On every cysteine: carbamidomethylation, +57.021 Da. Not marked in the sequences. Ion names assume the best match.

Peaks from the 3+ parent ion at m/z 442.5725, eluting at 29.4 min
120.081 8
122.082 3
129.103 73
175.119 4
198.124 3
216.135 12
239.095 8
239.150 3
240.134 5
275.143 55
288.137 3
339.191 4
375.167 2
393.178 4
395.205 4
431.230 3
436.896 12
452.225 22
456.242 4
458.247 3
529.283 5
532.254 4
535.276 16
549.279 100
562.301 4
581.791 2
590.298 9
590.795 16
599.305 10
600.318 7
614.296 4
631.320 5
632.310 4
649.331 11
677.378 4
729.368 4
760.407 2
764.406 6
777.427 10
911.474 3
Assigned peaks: 120.081 b(2)-H2O++ | 175.119 y(1) | 198.124 internal-SK-H2O | 216.135 internal-SK | 239.150 b(2)-H2O | 240.134 b(2)-NH3 | 275.143 y(5)++ | 339.191 y(6)++ | 375.167 internal-PGGY | 393.178 internal-GTFS | 395.205 y(3) | 436.896 p-NH3+++ | 452.225 y(4) | 456.242 y(8)++ | 532.254 y(5)-NH3 | 535.276 y(10)++ | 549.279 y(5) | 562.301 b(5) | 590.298 y(11)-H2O++ | 590.795 y(11)-NH3++ | 599.305 y(11)++ | 631.320 b(6)-H2O | 632.310 b(6)-NH3 | 649.331 b(6) | 677.378 y(6) | 760.407 b(7)-NH3 | 764.406 y(7) | 777.427 b(7) | 911.474 y(8)
Peptide call: KQGTFSKPGGYR
Estimated confidence: 99%
Runners-up: none found
Mods: none; Molecular formula: C59H92N18O17; Backbone bonds with an ion: 9 of 11; Taxon: Homo sapiens; Observed mass: 1324.696 Da; Residues the ladder does not order: G3-T4, G10-Y11

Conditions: Organism(s): Homo sapiens. Fragmentation was carried out by HCD.